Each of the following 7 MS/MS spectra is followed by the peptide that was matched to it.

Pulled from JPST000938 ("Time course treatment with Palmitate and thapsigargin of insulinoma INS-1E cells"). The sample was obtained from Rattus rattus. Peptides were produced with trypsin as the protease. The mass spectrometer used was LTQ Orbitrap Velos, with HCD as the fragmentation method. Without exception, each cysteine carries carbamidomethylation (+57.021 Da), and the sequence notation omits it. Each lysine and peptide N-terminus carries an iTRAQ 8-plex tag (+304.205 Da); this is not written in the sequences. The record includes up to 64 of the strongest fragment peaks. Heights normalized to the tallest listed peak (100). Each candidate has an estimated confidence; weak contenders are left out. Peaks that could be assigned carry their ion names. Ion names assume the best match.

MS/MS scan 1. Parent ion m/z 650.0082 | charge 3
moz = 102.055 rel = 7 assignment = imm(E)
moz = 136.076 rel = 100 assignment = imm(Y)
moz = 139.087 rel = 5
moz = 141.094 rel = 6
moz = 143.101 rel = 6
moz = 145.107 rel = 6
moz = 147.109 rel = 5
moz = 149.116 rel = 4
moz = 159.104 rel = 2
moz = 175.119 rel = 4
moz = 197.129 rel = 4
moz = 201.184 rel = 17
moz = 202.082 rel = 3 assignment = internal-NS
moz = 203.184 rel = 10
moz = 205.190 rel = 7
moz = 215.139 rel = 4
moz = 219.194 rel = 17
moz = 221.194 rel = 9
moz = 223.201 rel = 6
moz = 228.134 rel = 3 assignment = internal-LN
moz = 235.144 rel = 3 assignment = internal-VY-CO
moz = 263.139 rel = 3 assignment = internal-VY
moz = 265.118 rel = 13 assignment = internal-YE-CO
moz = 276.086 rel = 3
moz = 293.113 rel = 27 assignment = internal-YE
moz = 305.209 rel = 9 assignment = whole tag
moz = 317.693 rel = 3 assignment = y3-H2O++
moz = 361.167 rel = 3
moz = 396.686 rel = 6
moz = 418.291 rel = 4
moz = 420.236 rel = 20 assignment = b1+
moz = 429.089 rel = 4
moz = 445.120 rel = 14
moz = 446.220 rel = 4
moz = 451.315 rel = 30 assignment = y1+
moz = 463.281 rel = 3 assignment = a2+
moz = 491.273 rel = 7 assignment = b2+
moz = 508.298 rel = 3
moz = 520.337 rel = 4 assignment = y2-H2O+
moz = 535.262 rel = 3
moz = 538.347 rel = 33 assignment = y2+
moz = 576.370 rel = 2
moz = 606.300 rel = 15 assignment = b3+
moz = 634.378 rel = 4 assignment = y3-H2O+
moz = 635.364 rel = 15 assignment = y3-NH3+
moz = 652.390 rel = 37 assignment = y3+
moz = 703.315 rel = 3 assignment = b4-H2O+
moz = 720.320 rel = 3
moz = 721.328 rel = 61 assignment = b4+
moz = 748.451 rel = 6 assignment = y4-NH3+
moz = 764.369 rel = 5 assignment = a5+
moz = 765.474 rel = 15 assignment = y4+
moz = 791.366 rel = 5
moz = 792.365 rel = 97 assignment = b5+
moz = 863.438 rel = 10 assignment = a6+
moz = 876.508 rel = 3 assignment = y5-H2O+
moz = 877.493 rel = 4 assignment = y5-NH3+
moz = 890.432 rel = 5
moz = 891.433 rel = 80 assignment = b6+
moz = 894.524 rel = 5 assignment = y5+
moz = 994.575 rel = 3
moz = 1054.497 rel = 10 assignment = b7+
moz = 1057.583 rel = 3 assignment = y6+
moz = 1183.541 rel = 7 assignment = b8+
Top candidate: DADDAVYELNSK
Confidence in the match: almost certain, 99%
Other contenders: none close
Mass error: -1.0 ppm
Backbone bonds with an ion: 11 of 11
Neutral mass: 1947.003 Da
Order not fixed by the main ion series: none

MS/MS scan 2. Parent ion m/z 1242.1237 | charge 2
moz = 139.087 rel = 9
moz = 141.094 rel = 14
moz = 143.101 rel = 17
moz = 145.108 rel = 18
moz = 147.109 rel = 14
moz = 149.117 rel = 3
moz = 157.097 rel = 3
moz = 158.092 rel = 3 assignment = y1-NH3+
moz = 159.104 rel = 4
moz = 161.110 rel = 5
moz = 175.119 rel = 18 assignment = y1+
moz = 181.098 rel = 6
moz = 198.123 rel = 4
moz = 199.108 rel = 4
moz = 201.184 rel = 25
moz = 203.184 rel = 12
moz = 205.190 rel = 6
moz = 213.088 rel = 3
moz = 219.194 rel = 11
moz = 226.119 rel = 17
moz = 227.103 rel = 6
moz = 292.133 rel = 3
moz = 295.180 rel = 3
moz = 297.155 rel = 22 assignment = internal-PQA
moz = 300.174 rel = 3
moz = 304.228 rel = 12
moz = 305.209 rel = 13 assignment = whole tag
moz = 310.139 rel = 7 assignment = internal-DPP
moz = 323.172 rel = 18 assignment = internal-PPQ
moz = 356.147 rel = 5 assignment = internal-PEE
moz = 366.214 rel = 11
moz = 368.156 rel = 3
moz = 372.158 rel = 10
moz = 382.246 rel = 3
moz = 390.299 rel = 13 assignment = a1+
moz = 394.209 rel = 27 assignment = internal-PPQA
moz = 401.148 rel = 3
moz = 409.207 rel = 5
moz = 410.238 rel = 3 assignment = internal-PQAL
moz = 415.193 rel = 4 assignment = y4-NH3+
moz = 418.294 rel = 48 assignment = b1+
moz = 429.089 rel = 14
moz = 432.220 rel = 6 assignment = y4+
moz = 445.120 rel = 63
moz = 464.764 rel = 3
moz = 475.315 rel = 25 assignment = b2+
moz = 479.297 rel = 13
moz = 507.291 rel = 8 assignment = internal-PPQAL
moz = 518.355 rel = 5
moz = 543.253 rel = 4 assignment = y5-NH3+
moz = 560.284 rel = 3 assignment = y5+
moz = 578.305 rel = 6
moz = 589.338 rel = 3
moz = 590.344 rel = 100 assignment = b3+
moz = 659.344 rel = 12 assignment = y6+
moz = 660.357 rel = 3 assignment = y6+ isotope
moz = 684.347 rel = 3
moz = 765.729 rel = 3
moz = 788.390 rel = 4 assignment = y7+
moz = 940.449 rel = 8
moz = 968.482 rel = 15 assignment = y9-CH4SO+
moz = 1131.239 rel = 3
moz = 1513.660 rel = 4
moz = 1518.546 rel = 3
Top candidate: IGDPPQALPEEPM[Oxidation]EVQGAER
Confidence in the match: highly likely, 90%
Other contenders: none close
Mass error: +0.5 ppm
Backbone bonds with an ion: 8 of 19
Neutral mass: 2482.233 Da
Order not fixed by the main ion series: P4-M13, G17-E19

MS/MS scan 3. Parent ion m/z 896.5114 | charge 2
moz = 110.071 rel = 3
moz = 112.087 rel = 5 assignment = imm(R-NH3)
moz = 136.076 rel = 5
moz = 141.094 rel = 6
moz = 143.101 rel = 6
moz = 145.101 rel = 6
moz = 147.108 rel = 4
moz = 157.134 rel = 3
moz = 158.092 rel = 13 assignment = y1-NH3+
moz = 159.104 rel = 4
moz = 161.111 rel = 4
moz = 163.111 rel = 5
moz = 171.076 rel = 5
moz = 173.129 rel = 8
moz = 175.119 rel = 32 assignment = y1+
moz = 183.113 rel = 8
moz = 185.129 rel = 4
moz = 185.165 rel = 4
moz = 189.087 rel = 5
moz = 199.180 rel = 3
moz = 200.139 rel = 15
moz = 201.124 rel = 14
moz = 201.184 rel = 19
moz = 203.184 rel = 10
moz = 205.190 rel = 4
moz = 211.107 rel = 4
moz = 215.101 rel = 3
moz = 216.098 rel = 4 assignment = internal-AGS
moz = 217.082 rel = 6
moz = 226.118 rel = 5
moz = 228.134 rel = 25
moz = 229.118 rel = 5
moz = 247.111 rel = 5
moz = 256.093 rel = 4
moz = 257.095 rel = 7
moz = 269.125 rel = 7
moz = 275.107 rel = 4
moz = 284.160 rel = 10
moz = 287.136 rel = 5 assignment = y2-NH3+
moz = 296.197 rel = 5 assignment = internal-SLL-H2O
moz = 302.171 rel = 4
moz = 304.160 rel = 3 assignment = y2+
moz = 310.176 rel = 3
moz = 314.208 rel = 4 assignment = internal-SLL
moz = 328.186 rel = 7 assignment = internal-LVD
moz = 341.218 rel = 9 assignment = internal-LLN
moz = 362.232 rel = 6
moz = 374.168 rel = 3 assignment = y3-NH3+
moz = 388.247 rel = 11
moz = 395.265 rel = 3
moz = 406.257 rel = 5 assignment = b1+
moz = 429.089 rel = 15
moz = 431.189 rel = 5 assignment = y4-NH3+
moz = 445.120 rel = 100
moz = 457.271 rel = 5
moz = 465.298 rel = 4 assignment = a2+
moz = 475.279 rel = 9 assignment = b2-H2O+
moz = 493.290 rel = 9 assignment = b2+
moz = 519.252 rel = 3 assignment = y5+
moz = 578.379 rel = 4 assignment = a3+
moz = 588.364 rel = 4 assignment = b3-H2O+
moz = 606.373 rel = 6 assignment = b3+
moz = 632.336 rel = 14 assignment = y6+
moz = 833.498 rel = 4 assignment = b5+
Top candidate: TSLLNLVDLAGSER
Confidence in the match: almost certain, 99%
Other contenders: none close
Mass error: +2.1 ppm
Backbone bonds with an ion: 8 of 13
Neutral mass: 1791.008 Da
Order not fixed by the main ion series: L4-N5, L6-D8, A10-S12

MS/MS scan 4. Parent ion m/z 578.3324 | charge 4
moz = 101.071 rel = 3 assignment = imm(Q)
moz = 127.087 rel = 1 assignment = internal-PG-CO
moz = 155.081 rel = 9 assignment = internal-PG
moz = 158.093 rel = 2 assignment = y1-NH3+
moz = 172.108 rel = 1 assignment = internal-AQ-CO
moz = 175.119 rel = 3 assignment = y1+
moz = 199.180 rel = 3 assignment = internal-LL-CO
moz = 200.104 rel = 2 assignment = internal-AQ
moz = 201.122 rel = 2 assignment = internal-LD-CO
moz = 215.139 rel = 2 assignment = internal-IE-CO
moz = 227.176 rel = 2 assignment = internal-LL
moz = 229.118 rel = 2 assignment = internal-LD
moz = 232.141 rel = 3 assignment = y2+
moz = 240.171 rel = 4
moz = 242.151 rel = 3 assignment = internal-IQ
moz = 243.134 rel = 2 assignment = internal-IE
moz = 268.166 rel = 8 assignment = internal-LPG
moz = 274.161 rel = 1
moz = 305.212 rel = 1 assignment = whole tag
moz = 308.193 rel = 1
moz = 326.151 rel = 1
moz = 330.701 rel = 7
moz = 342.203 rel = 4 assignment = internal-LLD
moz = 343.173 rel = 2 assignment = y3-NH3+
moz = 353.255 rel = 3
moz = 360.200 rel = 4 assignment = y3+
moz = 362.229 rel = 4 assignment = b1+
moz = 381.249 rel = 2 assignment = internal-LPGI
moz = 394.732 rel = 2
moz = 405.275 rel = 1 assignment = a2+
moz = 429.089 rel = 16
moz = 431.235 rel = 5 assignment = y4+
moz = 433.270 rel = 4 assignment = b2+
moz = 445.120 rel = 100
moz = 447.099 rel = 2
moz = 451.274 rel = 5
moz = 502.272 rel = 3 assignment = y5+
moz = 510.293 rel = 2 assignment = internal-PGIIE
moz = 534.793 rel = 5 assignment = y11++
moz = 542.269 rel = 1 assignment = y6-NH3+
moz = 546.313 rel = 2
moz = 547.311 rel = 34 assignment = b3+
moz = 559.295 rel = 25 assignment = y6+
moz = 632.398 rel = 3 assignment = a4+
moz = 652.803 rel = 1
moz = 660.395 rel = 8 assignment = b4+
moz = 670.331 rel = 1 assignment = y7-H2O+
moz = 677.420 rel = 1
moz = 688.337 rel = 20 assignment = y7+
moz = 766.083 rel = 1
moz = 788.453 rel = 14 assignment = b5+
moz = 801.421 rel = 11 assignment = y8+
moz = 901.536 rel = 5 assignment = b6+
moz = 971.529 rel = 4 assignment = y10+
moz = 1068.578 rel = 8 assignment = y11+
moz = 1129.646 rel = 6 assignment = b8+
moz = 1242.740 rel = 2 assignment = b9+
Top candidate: GANIQLLDLPGIIEGAAQGR
Confidence in the match: almost certain, 99%
Other contenders: none close
Mass error: -0.2 ppm
Backbone bonds with an ion: 17 of 19
Neutral mass: 2309.300 Da
Order not fixed by the main ion series: L7-D8, G11-I12

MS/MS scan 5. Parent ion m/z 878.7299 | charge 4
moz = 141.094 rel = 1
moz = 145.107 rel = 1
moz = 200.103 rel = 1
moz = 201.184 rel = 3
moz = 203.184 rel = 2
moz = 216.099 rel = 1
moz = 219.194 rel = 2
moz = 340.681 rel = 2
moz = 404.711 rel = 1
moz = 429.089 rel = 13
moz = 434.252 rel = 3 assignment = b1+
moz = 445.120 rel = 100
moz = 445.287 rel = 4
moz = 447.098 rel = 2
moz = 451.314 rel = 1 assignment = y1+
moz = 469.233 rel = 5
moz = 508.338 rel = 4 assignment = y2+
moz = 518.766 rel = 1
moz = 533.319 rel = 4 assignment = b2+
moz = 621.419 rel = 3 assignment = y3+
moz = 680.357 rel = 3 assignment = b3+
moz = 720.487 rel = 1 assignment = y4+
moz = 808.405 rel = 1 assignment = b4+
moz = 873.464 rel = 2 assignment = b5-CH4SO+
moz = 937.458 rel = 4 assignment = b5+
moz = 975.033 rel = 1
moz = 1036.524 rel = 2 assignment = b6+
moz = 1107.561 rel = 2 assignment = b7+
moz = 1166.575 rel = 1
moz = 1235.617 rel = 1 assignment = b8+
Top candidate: EVM[Oxidation]QEVAQLSQFDEELYKVIGK
Confidence in the match: almost certain, 99%
Other contenders: none close
Mass error: -4.1 ppm
Backbone bonds with an ion: 12 of 21
Neutral mass: 3510.890 Da
Order not fixed by the main ion series: L9-K18

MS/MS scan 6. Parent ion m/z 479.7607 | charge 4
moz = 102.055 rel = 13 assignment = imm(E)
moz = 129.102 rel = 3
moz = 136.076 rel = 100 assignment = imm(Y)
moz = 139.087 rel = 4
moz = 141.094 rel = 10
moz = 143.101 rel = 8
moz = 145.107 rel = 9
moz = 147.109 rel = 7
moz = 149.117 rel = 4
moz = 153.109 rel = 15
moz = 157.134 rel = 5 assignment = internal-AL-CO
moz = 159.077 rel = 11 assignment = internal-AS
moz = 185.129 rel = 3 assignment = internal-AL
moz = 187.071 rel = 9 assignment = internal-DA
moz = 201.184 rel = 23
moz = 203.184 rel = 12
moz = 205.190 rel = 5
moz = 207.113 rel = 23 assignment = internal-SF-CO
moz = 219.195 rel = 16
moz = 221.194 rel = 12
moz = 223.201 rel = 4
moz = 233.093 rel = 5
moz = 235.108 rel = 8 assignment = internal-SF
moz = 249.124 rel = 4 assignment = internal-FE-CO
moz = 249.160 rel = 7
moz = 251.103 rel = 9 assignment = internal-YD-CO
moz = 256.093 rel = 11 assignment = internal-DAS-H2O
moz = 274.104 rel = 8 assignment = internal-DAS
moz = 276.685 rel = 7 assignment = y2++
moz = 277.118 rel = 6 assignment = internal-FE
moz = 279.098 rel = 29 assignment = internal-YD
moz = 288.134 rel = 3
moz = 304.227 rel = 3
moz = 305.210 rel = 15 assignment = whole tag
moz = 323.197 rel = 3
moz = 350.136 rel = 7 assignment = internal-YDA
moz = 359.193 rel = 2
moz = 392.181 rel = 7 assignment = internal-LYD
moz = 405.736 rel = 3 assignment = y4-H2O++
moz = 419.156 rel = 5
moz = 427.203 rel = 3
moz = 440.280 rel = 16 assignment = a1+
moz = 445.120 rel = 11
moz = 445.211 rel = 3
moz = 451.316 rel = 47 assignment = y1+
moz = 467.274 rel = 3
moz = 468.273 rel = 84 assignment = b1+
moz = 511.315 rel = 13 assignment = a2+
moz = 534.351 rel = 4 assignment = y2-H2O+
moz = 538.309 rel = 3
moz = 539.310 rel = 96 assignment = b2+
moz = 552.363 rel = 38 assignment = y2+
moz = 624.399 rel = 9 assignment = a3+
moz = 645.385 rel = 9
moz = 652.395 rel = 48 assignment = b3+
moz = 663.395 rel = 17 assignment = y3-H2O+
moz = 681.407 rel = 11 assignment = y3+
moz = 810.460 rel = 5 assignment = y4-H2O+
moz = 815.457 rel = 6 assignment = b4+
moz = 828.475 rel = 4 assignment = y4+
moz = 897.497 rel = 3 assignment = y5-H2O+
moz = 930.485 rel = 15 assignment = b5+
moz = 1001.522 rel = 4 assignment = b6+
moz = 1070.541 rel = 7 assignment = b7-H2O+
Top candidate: YALYDASFETK
Confidence in the match: almost certain, 99%
Other contenders: none close
Mass error: -2.7 ppm
Backbone bonds with an ion: 10 of 10
Neutral mass: 1915.014 Da
Order not fixed by the main ion series: none

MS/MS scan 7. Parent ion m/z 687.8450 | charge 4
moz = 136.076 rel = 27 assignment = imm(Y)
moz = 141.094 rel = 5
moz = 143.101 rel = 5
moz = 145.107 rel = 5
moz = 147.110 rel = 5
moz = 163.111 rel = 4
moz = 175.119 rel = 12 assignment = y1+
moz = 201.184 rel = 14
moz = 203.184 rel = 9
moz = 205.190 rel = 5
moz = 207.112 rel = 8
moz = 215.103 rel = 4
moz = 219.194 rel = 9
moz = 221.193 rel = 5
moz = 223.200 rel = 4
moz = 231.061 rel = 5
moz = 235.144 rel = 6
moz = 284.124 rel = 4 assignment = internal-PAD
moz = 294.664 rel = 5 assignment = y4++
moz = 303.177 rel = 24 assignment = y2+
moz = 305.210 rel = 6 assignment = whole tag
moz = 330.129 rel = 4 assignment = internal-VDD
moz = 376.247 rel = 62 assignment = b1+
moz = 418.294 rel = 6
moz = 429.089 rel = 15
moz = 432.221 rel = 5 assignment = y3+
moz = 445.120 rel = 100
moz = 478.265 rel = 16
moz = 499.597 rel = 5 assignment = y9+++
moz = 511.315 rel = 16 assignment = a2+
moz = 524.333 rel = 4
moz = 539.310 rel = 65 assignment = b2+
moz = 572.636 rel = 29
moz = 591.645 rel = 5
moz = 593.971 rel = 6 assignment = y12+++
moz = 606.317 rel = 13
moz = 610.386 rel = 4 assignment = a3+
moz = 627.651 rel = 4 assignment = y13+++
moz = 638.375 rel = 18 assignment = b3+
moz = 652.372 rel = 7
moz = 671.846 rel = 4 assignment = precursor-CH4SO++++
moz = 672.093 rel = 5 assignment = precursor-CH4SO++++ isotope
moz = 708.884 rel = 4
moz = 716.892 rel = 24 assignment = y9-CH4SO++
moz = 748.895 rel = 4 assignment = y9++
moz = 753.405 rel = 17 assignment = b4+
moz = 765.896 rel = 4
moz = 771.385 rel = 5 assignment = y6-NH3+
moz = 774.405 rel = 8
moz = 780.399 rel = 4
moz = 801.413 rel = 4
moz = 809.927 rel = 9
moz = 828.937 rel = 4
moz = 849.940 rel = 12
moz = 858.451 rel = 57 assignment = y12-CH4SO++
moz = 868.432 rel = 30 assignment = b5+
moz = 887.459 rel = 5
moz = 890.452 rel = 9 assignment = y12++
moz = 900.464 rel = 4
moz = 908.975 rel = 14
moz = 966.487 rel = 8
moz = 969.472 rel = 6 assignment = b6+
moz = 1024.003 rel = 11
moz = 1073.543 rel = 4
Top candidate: AYVDDTPADEM[Oxidation]KAEREQR
Confidence in the match: highly likely, 90%
Other contenders: none close
Mass error: -5.0 ppm
Backbone bonds with an ion: 11 of 17
Neutral mass: 2747.351 Da
Order not fixed by the main ion series: P7-D9, E10-E14